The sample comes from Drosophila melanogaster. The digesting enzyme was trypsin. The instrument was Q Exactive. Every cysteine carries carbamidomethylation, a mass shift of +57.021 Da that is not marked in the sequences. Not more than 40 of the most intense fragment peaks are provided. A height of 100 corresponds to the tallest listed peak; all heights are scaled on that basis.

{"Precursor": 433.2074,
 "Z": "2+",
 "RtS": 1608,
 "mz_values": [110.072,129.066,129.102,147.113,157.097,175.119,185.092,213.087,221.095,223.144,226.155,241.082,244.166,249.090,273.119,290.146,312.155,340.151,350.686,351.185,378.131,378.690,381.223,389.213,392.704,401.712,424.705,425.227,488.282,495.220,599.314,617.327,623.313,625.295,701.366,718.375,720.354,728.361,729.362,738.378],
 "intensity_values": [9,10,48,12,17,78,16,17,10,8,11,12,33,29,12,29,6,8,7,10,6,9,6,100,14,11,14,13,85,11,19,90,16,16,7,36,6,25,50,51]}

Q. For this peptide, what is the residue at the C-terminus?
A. That is arginine (R).

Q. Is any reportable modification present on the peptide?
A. Yes, list oxidation on M1.

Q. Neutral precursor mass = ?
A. Result 864.400 Da; calc: (m/z − 1.00728) × 2.

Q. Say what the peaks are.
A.
175.119: y1 +R
290.146: y2 +D
389.213: y3 +V
488.282: y4 +V
617.327: y5 +E
718.375: y6 +T
249.090: b2 +M(ox)T
378.131: b3 +E
273.119: y2-NH3
599.314: y5-H2O
350.686: y6-H2O^2
185.092: b2-CH4SO
221.095: a2

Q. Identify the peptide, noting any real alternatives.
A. M(ox)TEVVDR - very high

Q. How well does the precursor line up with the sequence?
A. Error -1.0 ppm vs. calculated m/z 433.2078.